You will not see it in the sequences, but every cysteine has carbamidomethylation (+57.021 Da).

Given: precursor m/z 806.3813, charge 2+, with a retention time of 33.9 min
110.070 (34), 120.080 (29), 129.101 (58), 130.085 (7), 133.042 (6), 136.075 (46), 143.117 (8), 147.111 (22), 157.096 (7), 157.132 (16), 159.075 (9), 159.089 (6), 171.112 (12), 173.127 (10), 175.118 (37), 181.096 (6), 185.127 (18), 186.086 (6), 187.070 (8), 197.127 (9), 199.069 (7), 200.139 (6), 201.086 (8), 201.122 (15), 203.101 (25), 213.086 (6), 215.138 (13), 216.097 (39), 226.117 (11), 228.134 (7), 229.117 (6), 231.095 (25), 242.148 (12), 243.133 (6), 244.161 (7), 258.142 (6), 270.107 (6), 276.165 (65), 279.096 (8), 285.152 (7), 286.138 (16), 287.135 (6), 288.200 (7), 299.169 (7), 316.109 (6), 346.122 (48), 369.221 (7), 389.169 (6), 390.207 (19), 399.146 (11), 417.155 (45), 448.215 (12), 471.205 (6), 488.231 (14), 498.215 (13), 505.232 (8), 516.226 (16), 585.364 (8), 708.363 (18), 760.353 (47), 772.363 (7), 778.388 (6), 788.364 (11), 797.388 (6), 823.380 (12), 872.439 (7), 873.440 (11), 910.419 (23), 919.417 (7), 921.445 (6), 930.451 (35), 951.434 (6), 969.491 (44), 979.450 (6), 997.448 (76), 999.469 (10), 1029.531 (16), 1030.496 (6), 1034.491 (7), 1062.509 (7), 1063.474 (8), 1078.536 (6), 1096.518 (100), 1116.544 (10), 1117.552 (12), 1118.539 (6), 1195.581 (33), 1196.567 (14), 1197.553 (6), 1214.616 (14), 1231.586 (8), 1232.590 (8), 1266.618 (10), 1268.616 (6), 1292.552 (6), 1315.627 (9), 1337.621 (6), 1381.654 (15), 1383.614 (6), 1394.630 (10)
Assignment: TEDAVVSSDFLGDTR, secure
Formula: C67H106N18O28
Precursor mass error: +3.5 ppm
Cleavages seen: 11 of 14
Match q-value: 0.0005
Measured neutral mass: 1610.748 Da
Order not shown by the fragments: T1-E2, F10-L11, G12-D13
Marked peaks: 120.08 (imm(F)); 143.12 (int AV-CO); 159.08 (int DA-CO); 171.11 (int AV); 175.12 (y(1)); 187.07 (int DA); 203.10 (a(2)); 213.09 (b(2)-H2O); 231.10 (b(2)); 276.17 (y(2)); 286.14 (int DAV); 316.11 (int EDA); 346.12 (b(3)); 399.15 (b(4)-H2O); 417.16 (b(4)); 448.22 (y(4)); 488.23 (a(5)); 498.22 (b(5)-H2O); 516.23 (b(5)); 708.36 (y(6)); 823.38 (y(7)); 910.42 (y(8)); 979.45 (y(9)-H2O); 997.45 (y(9)); 1096.52 (y(10)); 1195.58 (y(11)); 1266.62 (y(12)); 1381.65 (y(13))

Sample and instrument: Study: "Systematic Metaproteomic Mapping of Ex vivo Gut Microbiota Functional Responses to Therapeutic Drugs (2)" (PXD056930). Ex vivo fecal microbiota cultured with drugs; proteins trypsin-digested; label-free nanoLC-MS/MS on C18 tip column, 1 h gradient, Orbitrap Exploris 480, DDA top-15 HCD. Proteins were proteolysed with trypsin. MS/MS on Orbitrap Exploris 480, fragmentation by HCD.